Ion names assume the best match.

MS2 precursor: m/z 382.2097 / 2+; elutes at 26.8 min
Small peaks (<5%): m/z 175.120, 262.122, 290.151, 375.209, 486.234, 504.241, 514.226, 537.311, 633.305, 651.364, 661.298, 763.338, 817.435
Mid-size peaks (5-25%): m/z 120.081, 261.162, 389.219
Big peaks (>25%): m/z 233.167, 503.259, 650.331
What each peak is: imm(F) 120.081 | y1 175.120 | a2 233.167 | b2 261.162 | y2 290.151 | b4 375.209 | y3 389.219 | y5-17 486.234 | y5 503.259
Peptide call: FLGGVDR (70%); or LFGGVDR (20%)
Two adjacent residues could be the other way round.

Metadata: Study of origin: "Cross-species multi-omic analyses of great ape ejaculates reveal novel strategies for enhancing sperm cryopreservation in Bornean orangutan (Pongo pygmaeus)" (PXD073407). The study's record names Pan troglodytes and Pongo pygmaeus. Experimental condition: material: sperm cells. Peptides were generated by digestion with trypsin. Which instrument? Orbitrap Fusion.